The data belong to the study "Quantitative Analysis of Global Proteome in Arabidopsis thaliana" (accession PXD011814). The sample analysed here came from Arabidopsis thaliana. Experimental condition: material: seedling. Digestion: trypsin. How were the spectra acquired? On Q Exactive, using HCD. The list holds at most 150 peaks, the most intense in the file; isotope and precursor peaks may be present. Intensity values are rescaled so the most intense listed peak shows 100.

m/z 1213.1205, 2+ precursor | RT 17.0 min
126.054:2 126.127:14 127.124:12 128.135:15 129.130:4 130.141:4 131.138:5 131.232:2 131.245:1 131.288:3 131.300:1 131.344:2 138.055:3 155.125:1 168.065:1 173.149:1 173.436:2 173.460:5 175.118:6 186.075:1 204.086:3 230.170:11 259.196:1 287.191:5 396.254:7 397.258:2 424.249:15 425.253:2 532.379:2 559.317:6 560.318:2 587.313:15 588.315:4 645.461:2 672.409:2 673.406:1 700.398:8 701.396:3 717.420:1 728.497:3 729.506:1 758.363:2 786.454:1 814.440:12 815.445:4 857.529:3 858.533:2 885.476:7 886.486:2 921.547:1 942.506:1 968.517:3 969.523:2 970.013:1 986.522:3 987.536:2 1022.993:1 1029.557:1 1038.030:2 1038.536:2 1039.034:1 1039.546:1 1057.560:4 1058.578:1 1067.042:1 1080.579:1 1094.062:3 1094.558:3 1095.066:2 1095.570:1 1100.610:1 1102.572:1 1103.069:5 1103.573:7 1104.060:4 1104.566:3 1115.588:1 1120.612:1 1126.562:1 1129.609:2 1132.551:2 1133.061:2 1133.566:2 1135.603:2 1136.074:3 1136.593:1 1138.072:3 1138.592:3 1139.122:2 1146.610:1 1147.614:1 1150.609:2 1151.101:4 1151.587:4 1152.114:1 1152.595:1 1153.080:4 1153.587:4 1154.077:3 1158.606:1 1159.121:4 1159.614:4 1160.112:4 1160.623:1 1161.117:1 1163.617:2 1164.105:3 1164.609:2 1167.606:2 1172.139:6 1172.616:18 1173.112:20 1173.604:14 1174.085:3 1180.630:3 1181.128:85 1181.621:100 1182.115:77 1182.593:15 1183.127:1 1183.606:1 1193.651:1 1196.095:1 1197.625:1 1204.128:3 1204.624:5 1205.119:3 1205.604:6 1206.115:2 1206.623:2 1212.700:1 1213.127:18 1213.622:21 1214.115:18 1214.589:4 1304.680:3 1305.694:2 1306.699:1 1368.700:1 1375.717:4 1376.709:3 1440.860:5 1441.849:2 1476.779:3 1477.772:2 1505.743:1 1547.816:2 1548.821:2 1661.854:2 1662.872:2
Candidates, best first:
1) [+229.1629]-GHYLNATAGTC[+57.0215]EEM[+15.9949]IK[+229.1629]R - tentative, 50%
2) [+229.1629]-GHYLNATAGTC[+57.0215]EEM[+15.9949]LK[+229.1629]R - tentative, 50%
I/L variants: identical fragment masses.
Neutral mass: 2424.226 Da
Interpreted peaks (top candidate): 126.13 -> tag reporter, 127.12 -> tag reporter, 128.14 -> tag reporter, 129.13 -> tag reporter, 130.14 -> tag reporter, 131.14 -> tag reporter, 175.12 -> y(1), 230.17 -> intact tag, 259.20 -> a(1), 287.19 -> b(1), 396.25 -> a(2), 397.26 -> a(2) iso1, 424.25 -> b(2), 425.25 -> b(2) iso1, 532.38 -> y(2), 559.32 -> a(3), 560.32 -> a(3) iso1, 587.31 -> b(3), 588.32 -> b(3) iso1, 645.46 -> y(3), 700.40 -> b(4), 701.40 -> b(4) iso1, 728.50 -> y(4)-CH4SO, 729.51 -> y(4)-CH4SO iso1, 814.44 -> b(5), 815.45 -> b(5) iso1, 885.48 -> b(6), 886.49 -> b(6) iso1, 921.55 -> y(5), 968.52 -> b(7)-H2O, 969.52 -> b(7)-H2O iso1, 986.52 -> b(7), 1057.56 -> b(8), 1146.61 -> y(7)-CH4SO, 1147.61 -> y(7)-CH4SO iso1, 1181.13 -> prec-CH4SO++, 1181.62 -> prec-CH4SO++ iso1, 1182.12 -> prec-CH4SO++ iso2, 1197.63 -> b(10)-H2O, 1204.13 -> prec-H2O++, 1204.62 -> prec-H2O++ iso1, 1205.12 -> prec-H2O++ iso2, 1213.13 -> prec++, 1213.62 -> prec++ iso1, 1214.12 -> prec++ iso2, 1304.68 -> y(9)-CH4SO, 1305.69 -> y(9)-CH4SO iso1, 1306.70 -> y(9)-CH4SO iso2, 1375.72 -> y(10)-CH4SO, 1376.71 -> y(10)-CH4SO iso1, 1661.85 -> y(13)-CH4SO